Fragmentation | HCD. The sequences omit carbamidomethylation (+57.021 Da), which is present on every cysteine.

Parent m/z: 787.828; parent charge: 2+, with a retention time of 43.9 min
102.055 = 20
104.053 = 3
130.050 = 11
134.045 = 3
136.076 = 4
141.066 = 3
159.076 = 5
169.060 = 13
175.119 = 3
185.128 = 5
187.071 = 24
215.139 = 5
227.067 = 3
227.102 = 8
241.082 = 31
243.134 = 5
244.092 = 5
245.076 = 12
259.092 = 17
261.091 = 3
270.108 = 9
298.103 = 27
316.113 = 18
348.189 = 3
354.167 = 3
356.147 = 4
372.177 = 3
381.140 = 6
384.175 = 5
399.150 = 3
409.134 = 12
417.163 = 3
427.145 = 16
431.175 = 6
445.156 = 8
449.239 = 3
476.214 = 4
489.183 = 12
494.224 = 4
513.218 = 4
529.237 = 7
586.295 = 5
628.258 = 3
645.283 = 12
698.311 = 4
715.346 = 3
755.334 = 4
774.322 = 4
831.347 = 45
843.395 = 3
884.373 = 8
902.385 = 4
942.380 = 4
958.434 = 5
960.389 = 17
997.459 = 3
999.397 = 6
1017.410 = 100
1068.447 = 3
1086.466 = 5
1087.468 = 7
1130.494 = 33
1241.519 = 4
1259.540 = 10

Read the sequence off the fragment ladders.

Precursor neutral mass is 1573.641 Da (m/z 787.828, charge state 2+).

y series, read from the C-terminus, starting from water plus a proton (19.018):
y1 134.045: +115.027 = D
y? 489.183: +355.138 = residues not identified by this step
y? 645.283: +156.100 = R
y? 774.322: +129.039 = E
y? 831.347: +57.025 = G
y? 960.389: +129.042 = E
y? 1017.410: +57.021 = G
y? 1130.494: +113.084 = L/I
y? 1259.540: +129.046 = E
Difference between MH+ and the last y ion: 315.11 = a mass that would fit E + W

b-ion ladder, read starting at the N-terminus, from a single proton (1.007):
b? 187.071: +186.064 = a mass that would fit W, or A + D, or E + G
b? 316.113: +129.042 = E
b? 445.156: +129.043 = E
b? 1086.466: +641.310 = residues not identified by this step

From these steps alone: [186.064]EELGEGER[355.138]D. Any L could be I.

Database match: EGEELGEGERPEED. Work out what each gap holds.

Gap 186.064 -> EG (186.064)
Gap 355.138 -> PEE (355.138)
Whole peptide: calculated 1573.638 Da, measured 1573.641.

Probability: 0.99
Peak identities: a1 = 102.055; y1 = 134.045; a2 = 159.076; b2-H2O = 169.060; b2 = 187.071; internal-EL-CO = 215.139; internal-PE = 227.102; internal-EE-H2O = 241.082; internal-EL = 243.134; internal-GEG = 244.092; y2-H2O = 245.076; internal-EE = 259.092; b3-H2O = 298.103; b3 = 316.113; internal-EEL-H2O = 354.167; internal-PEE = 356.147; internal-EEL = 372.177; a4 = 417.163; b4-H2O = 427.145; b4 = 445.156; y4 = 489.183; y5-NH3 = 628.258; y5 = 645.283; y6 = 774.322; y7 = 831.347; y8-H2O = 942.380; y8 = 960.389; y9-H2O = 999.397; y9 = 1017.410; b10 = 1086.466; y10 = 1130.494; y11-H2O = 1241.519; y11 = 1259.540